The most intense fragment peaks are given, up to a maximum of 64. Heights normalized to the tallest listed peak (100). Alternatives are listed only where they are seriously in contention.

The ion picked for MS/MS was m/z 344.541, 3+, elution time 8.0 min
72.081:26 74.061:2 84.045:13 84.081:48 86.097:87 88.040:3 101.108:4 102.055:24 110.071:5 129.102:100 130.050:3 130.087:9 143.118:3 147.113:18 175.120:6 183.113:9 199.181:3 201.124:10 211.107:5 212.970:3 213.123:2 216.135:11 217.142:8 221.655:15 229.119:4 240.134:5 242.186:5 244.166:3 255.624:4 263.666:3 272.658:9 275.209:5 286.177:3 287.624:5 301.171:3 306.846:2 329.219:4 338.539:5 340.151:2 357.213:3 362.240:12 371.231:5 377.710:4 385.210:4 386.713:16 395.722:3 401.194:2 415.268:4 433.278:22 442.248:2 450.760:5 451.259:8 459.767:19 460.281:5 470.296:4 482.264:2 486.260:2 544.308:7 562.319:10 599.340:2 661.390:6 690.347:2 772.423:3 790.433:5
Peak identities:
ion	m/z
y1	147.113
y1^2	74.061
y2	275.209
y3	362.240
y4	433.278
y4^2	217.142
y5	562.319
y6	661.390
y7	790.433
y7^2	395.722
y8^2	459.767
y8^3	306.846
b2	242.186
b3	371.231
b4	470.296
b5	599.340
y1-H2O	129.102
y1-NH3	130.087
y4-H2O	415.268
y5-H2O	544.308
y5-H2O^2	272.658
y7-H2O	772.423
y7-H2O^2	386.713
y8-H2O^2	450.760
y8-NH3^2	451.259
precursor-H2O^3	338.539
EV-CO internal	201.124
EV-H2O internal	211.107
SK internal	216.135
EV internal	229.119
KEV internal	357.213
KEVE internal	486.260
imm(V)	72.081
imm(E-H2O)	84.045
imm(K-NH3)	84.081
imm(L/I)	86.097
imm(K)	101.108
imm(E)	102.055
First choice: LKEVEASKK
Confidence in the match: almost certain
Runners-up: none
Mods: none
Formula: C45H82N12O15
Theoretical neutral mass: 1030.6023 Da
Share of listed intensity explained: 83%
Bond coverage: 8 of 8
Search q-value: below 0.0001
Order taken from the database: none

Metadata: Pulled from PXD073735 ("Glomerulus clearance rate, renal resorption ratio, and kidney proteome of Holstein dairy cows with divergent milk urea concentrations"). Sample species: Bos taurus. Recorded for this sample: strain: German Holstein; material: kidney cortex and medulla; medium: total mixed ration, 15% crude protein. Proteins were subjected to digestion with trypsin. These spectra were measured on Q Exactive HF.